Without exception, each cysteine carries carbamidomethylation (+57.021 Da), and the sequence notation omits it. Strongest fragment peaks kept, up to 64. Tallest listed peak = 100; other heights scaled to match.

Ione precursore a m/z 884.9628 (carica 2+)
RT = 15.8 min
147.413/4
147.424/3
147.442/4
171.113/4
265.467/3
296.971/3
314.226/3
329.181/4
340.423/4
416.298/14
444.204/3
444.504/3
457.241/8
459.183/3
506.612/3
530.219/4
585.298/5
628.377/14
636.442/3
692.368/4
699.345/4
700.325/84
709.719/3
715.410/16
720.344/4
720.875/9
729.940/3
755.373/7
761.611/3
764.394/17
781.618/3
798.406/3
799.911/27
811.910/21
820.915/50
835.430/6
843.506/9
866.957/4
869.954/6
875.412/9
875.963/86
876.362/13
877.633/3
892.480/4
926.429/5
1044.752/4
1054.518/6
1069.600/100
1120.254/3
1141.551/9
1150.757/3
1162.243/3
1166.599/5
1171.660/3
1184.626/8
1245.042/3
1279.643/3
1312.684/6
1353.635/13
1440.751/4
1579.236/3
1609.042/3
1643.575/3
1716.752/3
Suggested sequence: VAASGAQDPEKSPDRLK, 99%
Modified residues: none; Formula: C74H125N23O27; Residues whose order the peaks leave open: P9-E10, P13-D14
Explained peaks:
y(9) 1069.600
precursor-18(2+) 875.963
b(8) 700.325
y(15)(2+) 799.911
b(16)(2+) 811.910
y(14)(2+) 764.394
y(6) 715.410
y(3) 416.298
y(5) 628.377
b(14) 1353.635
y(13)(2+) 720.875
y(7) 843.506
b(12) 1141.551
y(10) 1184.626
b(6) 457.241
b(15)(2+) 755.373
y(16)(2+) 835.430
y(11) 1312.684
b(11) 1054.518
b(10) 926.429
b(7) 585.298
y(13) 1440.751
b(2) 171.113
y(12)(2+) 692.368
b(4) 329.181

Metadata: Fragmentation by HCD. Origin: chemical peptide synthesis.